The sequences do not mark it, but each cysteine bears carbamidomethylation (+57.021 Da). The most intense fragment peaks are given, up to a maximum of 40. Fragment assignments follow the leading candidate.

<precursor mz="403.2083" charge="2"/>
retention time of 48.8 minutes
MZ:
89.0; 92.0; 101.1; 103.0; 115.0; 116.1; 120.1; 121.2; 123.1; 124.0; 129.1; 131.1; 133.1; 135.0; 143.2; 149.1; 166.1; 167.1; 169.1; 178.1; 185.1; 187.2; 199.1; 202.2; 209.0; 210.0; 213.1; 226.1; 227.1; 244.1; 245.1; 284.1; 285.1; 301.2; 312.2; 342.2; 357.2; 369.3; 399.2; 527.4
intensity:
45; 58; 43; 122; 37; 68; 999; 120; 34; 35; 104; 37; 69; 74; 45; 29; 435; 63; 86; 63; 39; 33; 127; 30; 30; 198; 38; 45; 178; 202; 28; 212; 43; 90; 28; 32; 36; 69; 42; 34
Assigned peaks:
y1 +F: 166.1
b2 +KD: 244.1
b5 +PEG: 527.4
b2-H2O: 226.1
b2-NH3: 227.1
a1: 101.1
imm(F): 120.1
Peptide candidates:
1. KDPEGLF [90%]
Modifications: none | Calculated mass: 804.4018 Da | Precursor mass error: +0.3 ppm | Share of listed intensity explained: 47% | Bonds covered: 3 of 6 | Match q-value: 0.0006 | Termini: one end was not made by the enzyme | Order not shown by the fragments: K1-D2, P3-G5

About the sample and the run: The sample was digested using trypsin. Fragmentation mode: HCD. Fragments were measured at unit resolution, so match them within 0.5 m/z.